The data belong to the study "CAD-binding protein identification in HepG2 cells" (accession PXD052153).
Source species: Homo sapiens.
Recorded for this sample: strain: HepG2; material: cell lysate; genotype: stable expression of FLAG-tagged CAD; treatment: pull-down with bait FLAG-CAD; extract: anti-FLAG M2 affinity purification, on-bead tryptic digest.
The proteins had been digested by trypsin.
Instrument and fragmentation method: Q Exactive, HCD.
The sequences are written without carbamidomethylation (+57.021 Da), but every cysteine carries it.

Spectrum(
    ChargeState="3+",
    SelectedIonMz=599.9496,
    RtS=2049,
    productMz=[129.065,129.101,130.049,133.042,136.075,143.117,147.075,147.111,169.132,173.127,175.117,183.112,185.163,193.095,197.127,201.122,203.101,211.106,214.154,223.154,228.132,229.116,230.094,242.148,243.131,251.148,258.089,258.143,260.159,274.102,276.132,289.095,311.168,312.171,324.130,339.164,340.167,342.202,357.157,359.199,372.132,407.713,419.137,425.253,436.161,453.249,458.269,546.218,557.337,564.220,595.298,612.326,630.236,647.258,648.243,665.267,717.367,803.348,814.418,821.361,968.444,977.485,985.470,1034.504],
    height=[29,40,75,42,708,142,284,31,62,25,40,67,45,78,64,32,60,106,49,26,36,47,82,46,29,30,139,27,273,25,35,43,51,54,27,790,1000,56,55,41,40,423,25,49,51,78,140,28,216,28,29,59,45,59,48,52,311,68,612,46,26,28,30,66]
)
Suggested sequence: QFCQTVGYPCVVRPS
Probability: 0.99
Mods: only the fixed ones; Formula: C78H120N22O23S2; Monoisotopic mass: 1796.8338 Da; Error: -3.8 ppm; Cleavages seen: 12 of 14; Protein: Multifunctional protein CAD (CAD, P27708); Order not shown by the fragments: Q1-F2, P14-S15
Annotated peaks:
- 133.042: imm. C(cam)
- 136.075: imm. Y
- 173.127: TV-CO internal
- 183.112: TV-H2O internal
- 201.122: TV internal
- 203.101: y2
- 230.094: PC-CO internal
- 258.089: PC internal
- 258.143: TVG internal
- 276.132: b2
- 289.095: CQ internal
- 357.157: PCV internal
- 359.199: y3
- 407.713: y7^2
- 419.137: b3-NH3
- 436.161: b3
- 458.269: y4
- 557.337: y5
- 564.220: b4
- 612.326: PCVVR internal
- 647.258: b5-H2O
- 648.243: b5-NH3
- 665.267: b5
- 717.367: y6
- 803.348: b7-H2O
- 814.418: y7
- 821.361: b7
- 977.485: y8
- 1034.504: y9